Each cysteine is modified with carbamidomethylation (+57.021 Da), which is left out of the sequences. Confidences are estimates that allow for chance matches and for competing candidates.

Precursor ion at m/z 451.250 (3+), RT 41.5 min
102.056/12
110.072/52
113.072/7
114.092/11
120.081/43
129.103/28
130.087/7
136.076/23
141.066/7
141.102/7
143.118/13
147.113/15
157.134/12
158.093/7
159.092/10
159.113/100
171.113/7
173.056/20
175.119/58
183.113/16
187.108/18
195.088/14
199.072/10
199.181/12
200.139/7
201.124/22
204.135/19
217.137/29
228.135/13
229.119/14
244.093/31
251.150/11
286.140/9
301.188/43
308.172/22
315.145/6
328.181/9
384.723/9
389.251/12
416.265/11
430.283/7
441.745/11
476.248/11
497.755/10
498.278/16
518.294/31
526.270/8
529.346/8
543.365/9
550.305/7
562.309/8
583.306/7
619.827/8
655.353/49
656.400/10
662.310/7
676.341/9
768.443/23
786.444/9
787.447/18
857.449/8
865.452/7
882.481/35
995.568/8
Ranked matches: {"IDGALNLHELTR": "99%"}
Modifications: none
Formula: C58H98N18O19
Bond coverage: 10 of 11
Stretches of unproven order: L10-T11
Marked peaks:
m/z 175.119: y1
m/z 389.251: y3
m/z 518.294: y4
m/z 655.353: y5
m/z 328.181: y5++
m/z 768.443: y6
m/z 384.723: y6++
m/z 882.481: y7
m/z 441.745: y7++
m/z 995.568: y8
m/z 562.309: y10++
m/z 619.827: y11++
m/z 229.119: b2
m/z 286.140: b3
m/z 158.093: y1-NH3
m/z 865.452: y7-NH3
m/z 201.124: a2
m/z 244.093: int DGA
m/z 102.056: immonium E
m/z 110.072: immonium H

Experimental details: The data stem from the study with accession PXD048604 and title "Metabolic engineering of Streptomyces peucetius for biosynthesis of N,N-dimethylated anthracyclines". organism=Streptomyces peucetius subsp. caesius. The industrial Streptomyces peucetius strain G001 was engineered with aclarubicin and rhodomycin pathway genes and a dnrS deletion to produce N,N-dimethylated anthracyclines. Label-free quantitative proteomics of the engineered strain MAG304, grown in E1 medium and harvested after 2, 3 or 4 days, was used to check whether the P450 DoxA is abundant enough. The digest was prepared with trypsin. Recorded with HCD fragmentation (instrument: Q Exactive HF).